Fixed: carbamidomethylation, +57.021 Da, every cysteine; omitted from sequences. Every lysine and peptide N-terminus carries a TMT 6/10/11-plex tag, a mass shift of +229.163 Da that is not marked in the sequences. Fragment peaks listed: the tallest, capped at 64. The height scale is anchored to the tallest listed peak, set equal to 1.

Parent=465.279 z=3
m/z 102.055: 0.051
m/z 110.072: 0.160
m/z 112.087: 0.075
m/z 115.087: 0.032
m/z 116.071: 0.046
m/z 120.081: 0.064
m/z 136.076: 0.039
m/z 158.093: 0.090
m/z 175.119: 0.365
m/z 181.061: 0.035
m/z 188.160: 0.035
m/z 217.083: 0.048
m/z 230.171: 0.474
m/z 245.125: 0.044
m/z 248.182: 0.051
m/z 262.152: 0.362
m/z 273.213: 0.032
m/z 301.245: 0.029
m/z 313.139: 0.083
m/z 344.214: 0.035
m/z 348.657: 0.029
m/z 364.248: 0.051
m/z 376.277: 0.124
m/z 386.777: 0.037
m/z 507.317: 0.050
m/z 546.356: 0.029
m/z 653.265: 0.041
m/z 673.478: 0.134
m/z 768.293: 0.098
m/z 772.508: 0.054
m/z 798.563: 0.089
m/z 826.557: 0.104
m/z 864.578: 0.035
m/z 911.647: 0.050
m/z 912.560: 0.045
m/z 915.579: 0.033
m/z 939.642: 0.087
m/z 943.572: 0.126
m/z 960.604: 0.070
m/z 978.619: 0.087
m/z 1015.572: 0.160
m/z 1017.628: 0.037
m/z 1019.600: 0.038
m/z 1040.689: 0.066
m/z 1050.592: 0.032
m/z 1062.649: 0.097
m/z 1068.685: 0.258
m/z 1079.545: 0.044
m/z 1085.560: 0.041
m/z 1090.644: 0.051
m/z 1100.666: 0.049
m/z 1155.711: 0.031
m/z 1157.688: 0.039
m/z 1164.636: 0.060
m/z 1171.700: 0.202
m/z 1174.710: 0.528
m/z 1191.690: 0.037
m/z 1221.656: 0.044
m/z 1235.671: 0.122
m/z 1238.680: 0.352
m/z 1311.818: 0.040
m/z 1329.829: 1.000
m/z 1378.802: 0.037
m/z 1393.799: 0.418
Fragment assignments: 102.055 [imm(E)]; 112.087 [imm(R-NH3)]; 158.093 [y1-NH3]; 175.119 [y1]; 230.171 [intact tag]; 245.125 [y2-NH3]; 262.152 [y2]; 826.557 [b4-CH4SO]; 939.642 [b5-CH4SO]; 943.572 [y6-NH3]; 960.604 [y6]; 1068.685 [b6-CH4SO]; 1155.711 [b7-CH4SO]
Peptide call: GM(+15.99)KVIESR - probable
Elemental formula: C54[13C]8H110N14[15N]2O17S
Theoretical neutral mass: 1392.8165 Da
Bond coverage: 3 of 7
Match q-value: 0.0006
Protein: Tropomyosin alpha-1 chain (TPM1, P09493)
Order not fixed by the main ion series: G1-M2, K3-E6

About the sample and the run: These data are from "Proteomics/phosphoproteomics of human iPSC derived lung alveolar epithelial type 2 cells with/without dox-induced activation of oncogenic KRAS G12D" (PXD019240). The sample was taken from Homo sapiens. Conditions of this sample: strain: iPSC line with NKX2-1 GFP and SFTPC tdTomato reporters; material: iPSC-derived alveolar epithelial type 2 cells; genotype: doxycycline-inducible KRAS G12D in AAVS1; extract: whole proteome; tmt mix: doxycycline vs vehicle. Protease used: trypsin. Instrument used: Q Exactive HF-X. Fragment m/z values are singly charged equivalents where a charge could be assigned, and as recorded otherwise.